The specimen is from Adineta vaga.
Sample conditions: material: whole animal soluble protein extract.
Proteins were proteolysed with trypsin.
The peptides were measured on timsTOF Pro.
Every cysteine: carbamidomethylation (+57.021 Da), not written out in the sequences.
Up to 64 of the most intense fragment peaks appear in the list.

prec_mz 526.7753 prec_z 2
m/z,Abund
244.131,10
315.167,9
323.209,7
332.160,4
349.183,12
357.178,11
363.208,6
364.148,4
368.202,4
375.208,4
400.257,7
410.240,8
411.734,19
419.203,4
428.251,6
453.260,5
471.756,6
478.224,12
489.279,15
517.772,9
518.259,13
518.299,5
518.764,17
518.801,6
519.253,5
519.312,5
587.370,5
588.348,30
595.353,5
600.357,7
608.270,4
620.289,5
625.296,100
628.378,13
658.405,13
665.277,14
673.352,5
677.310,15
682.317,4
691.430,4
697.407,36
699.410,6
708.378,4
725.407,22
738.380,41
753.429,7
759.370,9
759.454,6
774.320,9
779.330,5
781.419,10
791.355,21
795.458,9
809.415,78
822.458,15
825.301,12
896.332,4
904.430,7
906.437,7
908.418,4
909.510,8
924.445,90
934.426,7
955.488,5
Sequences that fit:
1. KDAIFESSR | 99%
Calculated mass: 1051.5298 Da
Bond coverage: 6 of 8
Observed mass: 1051.536 Da
Order taken from the database: S7-R9
Matched peaks:
ion	m/z
y5	625.296
y8	924.445
y7	809.415
y6	738.380
precursor-17^2+	518.259
y3	349.183
y4	478.224
b2	244.131
b3	315.167
precursor-18^2+	517.772
b4-18	410.240
y8-18	906.437
a4	400.257
b4	428.251
y3-17	332.160
y5-17	608.270
internal FES	364.148